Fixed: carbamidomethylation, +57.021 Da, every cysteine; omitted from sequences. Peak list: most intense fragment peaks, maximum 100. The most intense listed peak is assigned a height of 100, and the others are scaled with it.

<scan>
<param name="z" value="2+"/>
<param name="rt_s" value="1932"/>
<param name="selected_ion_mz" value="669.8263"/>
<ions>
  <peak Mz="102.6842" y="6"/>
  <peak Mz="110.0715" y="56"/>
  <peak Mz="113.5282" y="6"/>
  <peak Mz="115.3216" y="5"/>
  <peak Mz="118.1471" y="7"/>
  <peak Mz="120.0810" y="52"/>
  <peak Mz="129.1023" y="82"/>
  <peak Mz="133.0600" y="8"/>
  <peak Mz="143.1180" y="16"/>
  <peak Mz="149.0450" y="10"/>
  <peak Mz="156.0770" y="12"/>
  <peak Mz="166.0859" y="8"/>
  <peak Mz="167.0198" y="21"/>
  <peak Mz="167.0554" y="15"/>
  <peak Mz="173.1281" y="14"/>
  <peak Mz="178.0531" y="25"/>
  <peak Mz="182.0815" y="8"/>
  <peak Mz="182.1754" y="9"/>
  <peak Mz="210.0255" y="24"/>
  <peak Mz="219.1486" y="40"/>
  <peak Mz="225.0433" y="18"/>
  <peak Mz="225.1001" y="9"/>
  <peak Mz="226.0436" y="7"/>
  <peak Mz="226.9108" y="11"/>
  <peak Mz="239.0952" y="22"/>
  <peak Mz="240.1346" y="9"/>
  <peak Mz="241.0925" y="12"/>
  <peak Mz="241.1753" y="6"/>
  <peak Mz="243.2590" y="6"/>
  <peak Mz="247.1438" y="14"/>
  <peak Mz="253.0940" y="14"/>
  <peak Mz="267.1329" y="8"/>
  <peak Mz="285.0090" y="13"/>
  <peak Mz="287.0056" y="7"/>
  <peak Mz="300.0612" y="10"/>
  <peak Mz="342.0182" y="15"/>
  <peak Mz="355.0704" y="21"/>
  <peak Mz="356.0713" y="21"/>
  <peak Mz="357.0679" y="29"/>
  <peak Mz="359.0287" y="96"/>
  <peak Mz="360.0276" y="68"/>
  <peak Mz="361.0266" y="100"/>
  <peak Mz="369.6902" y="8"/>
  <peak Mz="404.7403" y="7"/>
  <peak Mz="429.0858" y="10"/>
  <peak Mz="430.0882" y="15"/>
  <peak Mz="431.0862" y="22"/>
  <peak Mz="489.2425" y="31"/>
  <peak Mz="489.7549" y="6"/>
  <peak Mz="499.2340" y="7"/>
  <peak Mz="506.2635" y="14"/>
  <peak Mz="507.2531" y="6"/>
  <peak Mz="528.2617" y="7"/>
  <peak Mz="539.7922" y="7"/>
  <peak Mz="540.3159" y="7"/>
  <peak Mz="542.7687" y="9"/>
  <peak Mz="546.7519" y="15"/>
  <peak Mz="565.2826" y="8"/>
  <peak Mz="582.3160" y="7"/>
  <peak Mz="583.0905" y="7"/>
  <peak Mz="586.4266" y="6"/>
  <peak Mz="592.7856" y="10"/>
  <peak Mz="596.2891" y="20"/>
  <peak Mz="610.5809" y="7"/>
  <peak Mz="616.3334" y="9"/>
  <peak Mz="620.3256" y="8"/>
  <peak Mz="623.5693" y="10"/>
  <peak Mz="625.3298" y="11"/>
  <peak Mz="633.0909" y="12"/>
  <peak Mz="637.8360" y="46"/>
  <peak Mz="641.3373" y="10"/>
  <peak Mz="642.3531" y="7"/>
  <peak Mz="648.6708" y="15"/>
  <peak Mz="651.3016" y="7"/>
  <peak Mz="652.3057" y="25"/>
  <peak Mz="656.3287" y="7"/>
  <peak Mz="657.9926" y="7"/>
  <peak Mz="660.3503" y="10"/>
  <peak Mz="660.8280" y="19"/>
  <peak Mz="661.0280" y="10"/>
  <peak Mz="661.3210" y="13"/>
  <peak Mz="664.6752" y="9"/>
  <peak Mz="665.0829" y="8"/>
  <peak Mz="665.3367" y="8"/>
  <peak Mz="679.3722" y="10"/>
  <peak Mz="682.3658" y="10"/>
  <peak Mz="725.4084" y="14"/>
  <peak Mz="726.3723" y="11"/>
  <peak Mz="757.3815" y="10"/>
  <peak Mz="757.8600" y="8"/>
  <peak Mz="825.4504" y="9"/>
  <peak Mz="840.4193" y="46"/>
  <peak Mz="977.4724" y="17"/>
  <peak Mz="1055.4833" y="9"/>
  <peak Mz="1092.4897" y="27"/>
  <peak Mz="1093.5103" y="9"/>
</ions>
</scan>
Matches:
1. FVDHNTRTTTF [0.99]
Mods: none
Theoretical neutral mass: 1337.6364 Da
Error: +1.2 ppm
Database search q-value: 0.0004
Observed mass: 1337.638 Da
Annotated peaks: 166.0859 [y1+], 267.1329 [y2+], 625.3298 [y5+], 726.3723 [y6+], 840.4193 [y7+], 977.4724 [y8+], 489.2425 [y8++], 1092.4897 [y9+], 546.7519 [y9++], 596.2891 [y10++], 247.1438 [b2+], 499.2340 [b4+], 1055.4833 [b9-NH3+], 219.1486 [a2+], 110.0715 [H immonium], 120.0810 [F immonium]

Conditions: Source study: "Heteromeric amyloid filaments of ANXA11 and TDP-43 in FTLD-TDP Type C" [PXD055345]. Sampled organism(s): Homo sapiens. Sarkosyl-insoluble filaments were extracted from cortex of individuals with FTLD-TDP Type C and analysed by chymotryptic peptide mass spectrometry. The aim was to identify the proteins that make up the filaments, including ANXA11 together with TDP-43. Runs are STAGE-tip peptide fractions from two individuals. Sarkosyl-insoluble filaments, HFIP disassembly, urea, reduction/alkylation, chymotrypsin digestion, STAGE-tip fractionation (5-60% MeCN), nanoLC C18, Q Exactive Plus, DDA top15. Conditions of this sample: material: prefrontal cortex, sarkosyl-insoluble filament extract; clinical group: FTLD-TDP type C; extract: sarkosyl-insoluble, chymotrypsin digest; fraction: 3. The digestion used chymotrypsin. The fragmentation method was HCD, and the measurements were made on Q Exactive Plus.